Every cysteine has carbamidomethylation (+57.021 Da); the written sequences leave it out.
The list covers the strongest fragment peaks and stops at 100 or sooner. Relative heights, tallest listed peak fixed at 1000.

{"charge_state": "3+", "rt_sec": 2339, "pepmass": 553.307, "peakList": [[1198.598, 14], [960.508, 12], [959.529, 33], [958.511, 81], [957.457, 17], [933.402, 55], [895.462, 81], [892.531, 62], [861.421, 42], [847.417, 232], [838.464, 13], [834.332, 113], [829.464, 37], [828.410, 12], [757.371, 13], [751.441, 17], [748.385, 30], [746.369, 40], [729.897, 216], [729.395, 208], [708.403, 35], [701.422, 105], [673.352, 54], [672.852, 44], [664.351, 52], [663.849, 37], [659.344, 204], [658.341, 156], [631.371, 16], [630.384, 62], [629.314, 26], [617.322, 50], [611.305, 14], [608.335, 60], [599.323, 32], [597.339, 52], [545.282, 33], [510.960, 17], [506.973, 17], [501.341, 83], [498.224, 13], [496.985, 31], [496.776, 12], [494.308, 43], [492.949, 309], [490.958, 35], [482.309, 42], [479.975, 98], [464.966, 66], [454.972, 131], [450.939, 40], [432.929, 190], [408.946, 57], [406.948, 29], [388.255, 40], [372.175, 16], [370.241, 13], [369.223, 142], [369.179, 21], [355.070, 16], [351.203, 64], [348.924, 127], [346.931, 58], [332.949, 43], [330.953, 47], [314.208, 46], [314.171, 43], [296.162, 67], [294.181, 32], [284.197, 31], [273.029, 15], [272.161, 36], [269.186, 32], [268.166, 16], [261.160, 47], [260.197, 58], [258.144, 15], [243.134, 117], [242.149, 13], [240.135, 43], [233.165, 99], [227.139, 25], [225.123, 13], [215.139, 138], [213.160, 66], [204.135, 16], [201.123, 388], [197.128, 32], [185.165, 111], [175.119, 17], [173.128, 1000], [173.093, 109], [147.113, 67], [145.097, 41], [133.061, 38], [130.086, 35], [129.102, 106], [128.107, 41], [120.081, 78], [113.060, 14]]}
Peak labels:
- y1 +K, 147.113
- y2 +I, 260.197
- y3 +Q, 388.255
- y4 +I, 501.341
- y5 +E, 630.384
- y6 +A, 701.422
- y8 +EQ, 958.511
- y10(2+) +EK, 608.335
- y11(2+) +E, 672.852
- y12(2+) +L, 729.395
- b2 +SL, 201.123
- b3 +L, 314.208
- y1-H2O, 129.102
- y1-NH3, 130.086
- y10-H2O(2+), 599.323
- y11-H2O(2+), 663.849
- y11-NH3(2+), 664.351
- a2, 173.128
- int(AEI-H2O), 296.162
- int(AEI), 314.171
- int(LEE), 372.175
- y11(2+) isotope, 673.352
- y12(2+) isotope, 729.897
Peptide: SLLEEKEQAEIQIK
Certainty: 99%
Next best: none in contention
Formula: C72H124N18O26
Intensity explained: 40%
Bond coverage: 10 of 13
From protein: Centromere protein F (CENPF, P49454)
Location: 2238-2251
Organism: Homo sapiens
Order not fixed by the main ion series: S1-L2, E5-K6, E7-Q8

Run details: Biological source: Homo sapiens. Protease used: trypsin. Which fragmentation method? HCD.